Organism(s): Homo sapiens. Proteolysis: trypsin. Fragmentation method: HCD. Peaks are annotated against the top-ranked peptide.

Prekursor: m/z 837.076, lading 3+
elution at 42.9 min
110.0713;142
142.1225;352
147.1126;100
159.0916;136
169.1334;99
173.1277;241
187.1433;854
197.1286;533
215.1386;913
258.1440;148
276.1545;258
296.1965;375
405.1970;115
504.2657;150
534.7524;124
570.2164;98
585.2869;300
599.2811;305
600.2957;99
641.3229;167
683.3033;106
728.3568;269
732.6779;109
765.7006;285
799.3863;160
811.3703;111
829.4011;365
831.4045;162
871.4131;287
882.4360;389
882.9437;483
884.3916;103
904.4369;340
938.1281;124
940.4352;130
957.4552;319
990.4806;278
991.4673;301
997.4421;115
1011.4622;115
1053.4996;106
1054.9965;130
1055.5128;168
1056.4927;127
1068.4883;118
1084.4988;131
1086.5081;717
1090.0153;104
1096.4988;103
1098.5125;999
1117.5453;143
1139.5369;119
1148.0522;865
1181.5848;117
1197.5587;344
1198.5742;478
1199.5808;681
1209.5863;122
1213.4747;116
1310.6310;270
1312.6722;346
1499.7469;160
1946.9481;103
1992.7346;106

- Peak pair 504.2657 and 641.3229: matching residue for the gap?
  Peak-to-peak difference 137.0572; matches histidine (H), residue mass 137.0589.

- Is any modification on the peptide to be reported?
  The answer is no.

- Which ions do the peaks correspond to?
  147.1126 (y1), 276.1545 (y2), 405.1970 (y3), 504.2657 (y4), 641.3229 (y5), 728.3568 (y6), 829.4011 (y7), 957.4552 (y8), 1086.5081 (y9), 1199.5808 (y10), 600.2957 (y10++), 1312.6722 (y11), 882.4360 (y14++), 990.4806 (y16++), 1054.9965 (y17++), 1098.5125 (y18++), 732.6779 (y18+++), 1148.0522 (y19++), 765.7006 (y19+++), 1198.5742 (y20++), 799.3863 (y20+++), 215.1386 (b2), 1011.4622 (b9), 1197.5587 (b10), 599.2811 (b10++), 1310.6310 (b11), 1117.5453 (b19++), 258.1440 (y2-H2O), 940.4352 (y8-NH3), 1068.4883 (y9-H2O), 534.7524 (y9-H2O++), 1181.5848 (y10-H2O), 1090.0153 (y18-NH3++), 1139.5369 (y19-NH3++), 197.1286 (b2-H2O), 296.1965 (b3-H2O), 187.1433 (a2), 831.4045 (parent-NH3+++), 110.0713 (H immonium), 159.0916 (W immonium), 882.9437 (y14++ isotope)

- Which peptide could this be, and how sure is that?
    LTVSESEHQWLLEQTSHVEEK | 0.99